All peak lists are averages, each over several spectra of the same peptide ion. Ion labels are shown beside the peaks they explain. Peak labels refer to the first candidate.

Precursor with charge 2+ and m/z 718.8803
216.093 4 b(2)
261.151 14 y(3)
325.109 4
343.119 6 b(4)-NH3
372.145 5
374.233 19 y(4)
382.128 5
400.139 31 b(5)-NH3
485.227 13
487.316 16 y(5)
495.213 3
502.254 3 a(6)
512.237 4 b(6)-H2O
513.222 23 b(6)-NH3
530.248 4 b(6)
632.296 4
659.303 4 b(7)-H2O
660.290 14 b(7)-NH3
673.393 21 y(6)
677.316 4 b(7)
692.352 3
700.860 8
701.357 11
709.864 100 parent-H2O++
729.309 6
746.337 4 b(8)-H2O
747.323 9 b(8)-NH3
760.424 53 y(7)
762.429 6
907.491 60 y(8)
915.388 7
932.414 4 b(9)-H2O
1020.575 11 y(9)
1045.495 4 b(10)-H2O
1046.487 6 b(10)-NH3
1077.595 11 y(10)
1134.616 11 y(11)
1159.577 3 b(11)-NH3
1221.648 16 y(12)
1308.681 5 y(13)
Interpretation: QSSGGLFSWLLGGK
Reliability: 99%
Modified residues: none; Molecular formula: C66H101N17O19; Theoretical neutral mass: 1435.7460 Da; Share of listed intensity explained: 86%; Cleavages seen: 11 of 13; Order not shown by the fragments: G12-K14

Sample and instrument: Derived from Zea mays. Method used for fragmentation: CID.